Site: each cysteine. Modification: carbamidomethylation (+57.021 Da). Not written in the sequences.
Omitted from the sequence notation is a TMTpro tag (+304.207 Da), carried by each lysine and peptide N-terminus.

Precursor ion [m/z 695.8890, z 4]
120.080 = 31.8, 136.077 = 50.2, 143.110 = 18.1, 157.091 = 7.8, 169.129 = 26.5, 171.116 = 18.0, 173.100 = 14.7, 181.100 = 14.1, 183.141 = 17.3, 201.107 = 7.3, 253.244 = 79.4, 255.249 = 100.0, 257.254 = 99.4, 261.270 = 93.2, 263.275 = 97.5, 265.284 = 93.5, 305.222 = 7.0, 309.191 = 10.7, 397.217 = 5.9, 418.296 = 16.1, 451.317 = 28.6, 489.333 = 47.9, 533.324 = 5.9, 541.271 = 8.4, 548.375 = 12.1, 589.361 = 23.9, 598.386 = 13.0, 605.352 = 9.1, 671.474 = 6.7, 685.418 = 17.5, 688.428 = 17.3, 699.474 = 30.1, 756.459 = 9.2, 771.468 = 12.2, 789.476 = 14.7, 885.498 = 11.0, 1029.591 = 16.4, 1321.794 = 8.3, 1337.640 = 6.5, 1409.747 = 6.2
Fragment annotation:
| m/z | ion |
|---|---|
| 451.317 | y1+ +K |
| 598.386 | y2+ +F |
| 685.418 | y3+ +S |
| 756.459 | y4+ +A |
| 885.498 | y5+ +E |
| 418.296 | b1+ +L |
| 489.333 | b2+ +A |
| 699.474 | b4+ +PI |
| 1029.591 | b7+ +TND |
| 1409.747 | b11-H2O+ |
| 671.474 | a4+ |
| 120.080 | imm. F |
First choice: LAPITNDPTEAAAVGAVEASFK
Conf.: strong
Molecular formula: C112[13C]14H204N26[15N]4O39; Calculated monoisotopic mass: 2779.5253 Da; Matched intensity: 21%; Bond coverage: 9 of 21; Precursor neutral mass: 2779.527 Da; Order not shown by the fragments: P3-I4, T5-D7, P8-V17

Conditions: organism=Cricetulus griseus. Sample details: run type: fraction series; strain: CHO-K1 GS; material: cells; extract: tryptic peptides, high pH reversed-phase fraction; fraction: fraction 3. Protein cleavage by trypsin. These spectra were measured on timsTOF Pro.